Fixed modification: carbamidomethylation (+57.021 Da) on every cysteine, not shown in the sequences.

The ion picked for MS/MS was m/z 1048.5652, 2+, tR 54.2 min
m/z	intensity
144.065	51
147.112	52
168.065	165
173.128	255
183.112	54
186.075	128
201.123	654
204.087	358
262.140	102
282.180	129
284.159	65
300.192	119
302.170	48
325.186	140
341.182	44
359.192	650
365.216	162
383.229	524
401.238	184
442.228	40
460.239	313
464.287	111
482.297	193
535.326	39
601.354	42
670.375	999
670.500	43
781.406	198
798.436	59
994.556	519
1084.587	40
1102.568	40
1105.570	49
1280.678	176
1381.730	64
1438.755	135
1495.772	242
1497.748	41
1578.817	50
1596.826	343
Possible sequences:
1) TVVTVTGGTGTQPVQPITPDK [99%]
PTMs: none
Backbone bonds with an ion: 15 of 20
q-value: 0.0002
Species: Dreissena polymorpha
Order not fixed by the main ion series: T1-V2, G10-Q12, P13-V14, P16-I17
Assigned peaks: 147.112 = y1, 173.128 = a2, 183.112 = b2-18, 201.123 = b2, 262.140 = y2, 282.180 = b3-18, 284.159 = int TVT-18, 300.192 = b3, 302.170 = int TVT, 325.186 = int QPV, 341.182 = y3-18, 359.192 = y3, 383.229 = b4-18, 401.238 = b4, 442.228 = y4-18, 460.239 = y4, 482.297 = b5-18, 535.326 = int PVQPI, 601.354 = b6, 670.375 = y6, 781.406 = y7-17, 798.436 = y7, 994.556 = y9, 1102.568 = b12, 1280.678 = y12, 1381.730 = y13, 1438.755 = y14, 1495.772 = y15, 1578.817 = y16-18, 1596.826 = y16

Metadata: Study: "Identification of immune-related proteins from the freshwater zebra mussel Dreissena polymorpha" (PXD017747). This one is from Dreissena polymorpha. Proteins were digested with trypsin. Measured on Q Exactive HF.